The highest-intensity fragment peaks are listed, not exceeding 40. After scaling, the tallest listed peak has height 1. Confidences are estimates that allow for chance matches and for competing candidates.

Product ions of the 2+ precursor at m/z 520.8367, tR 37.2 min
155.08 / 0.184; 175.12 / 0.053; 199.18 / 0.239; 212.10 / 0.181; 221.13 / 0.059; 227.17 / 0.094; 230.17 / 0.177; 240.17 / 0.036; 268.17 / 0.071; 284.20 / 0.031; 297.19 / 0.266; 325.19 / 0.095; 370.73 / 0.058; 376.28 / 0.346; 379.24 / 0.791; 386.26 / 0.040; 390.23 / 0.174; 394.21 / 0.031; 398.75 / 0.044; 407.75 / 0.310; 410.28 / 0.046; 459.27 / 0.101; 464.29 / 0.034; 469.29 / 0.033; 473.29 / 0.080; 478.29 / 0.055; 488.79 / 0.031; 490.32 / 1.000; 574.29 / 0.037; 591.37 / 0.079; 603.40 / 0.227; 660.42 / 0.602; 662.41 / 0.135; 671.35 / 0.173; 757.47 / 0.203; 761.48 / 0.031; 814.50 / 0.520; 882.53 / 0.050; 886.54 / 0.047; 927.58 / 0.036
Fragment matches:
155.08: internal GP
199.18: a2
212.10: internal GPG
227.17: b2
230.17: cleaved tag
268.17: internal LGP
284.20: b3
325.19: internal LGPG
370.73: y5-NH3++
376.28: y1
379.24: y5++
407.75: y6++
464.29: y7++
473.29: y2-NH3
490.32: y2
603.40: y3
660.42: y4
757.47: y5
814.50: y6
927.58: y7
Possible sequences:
1. ILGPGLNK[TMT6plex] (firm)
PTMs: a TMT 6/10/11-plex tag on K8
Chemical formula: C45[13C]4H86N11[15N]O12
Precursor mass error: -0.4 ppm
Backbone bonds with an ion: 7 of 7
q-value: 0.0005
Taxon: Felis catus
Neutral mass: 1039.659 Da
Order not shown by the fragments: none

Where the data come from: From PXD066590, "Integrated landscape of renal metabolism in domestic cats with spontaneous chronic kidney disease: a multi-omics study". The sample originates from Felis catus. The sample: material: kidney medulla. Proteins were proteolysed with trypsin. For these measurements the instrument was Orbitrap Fusion Lumos.